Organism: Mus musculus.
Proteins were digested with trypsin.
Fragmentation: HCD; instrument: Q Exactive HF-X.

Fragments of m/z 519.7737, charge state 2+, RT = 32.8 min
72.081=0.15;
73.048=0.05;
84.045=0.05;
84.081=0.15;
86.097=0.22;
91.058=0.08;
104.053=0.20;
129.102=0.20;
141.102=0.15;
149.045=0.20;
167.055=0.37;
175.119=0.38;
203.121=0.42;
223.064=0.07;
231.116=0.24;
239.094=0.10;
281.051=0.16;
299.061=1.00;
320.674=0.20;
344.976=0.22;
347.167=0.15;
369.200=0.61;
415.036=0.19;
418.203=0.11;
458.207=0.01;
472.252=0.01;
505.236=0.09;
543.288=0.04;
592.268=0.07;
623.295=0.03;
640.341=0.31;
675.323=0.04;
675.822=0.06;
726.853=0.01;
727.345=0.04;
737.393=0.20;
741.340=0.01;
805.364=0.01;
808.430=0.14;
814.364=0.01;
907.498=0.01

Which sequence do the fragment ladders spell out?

Precursor at m/z 519.7737 and 2+, hence neutral mass 1037.533 Da.

y series from the C-terminal end, starting value H2O + H+ (19.018):
y1 175.119: +156.101 = R
y 472.252: +297.133 = unidentified residues
y 543.288: +71.036 = A
y 640.341: +97.053 = P
y 737.393: +97.052 = P
y 808.430: +71.037 = A
y 907.498: +99.068 = V
MH+ minus the last y ion: 131.04 = M

What the steps support is MVAPPA{297.133}R; they leave the rest open.

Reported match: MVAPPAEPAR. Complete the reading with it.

EPA accounts for the 297.133 gap (calc. 297.132).
Peptide mass: 1037.533 Da (calculated).

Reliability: firm, 99%
Explained peaks:
72.081 → V immonium
84.045 → E-H2O immonium
104.053 → M immonium
175.119 → y1
203.121 → a2
231.116 → b2
320.674 → y6^2+
369.200 → y7^2+
472.252 → y4
543.288 → y5
640.341 → y6
737.393 → y7
808.430 → y8
907.498 → y9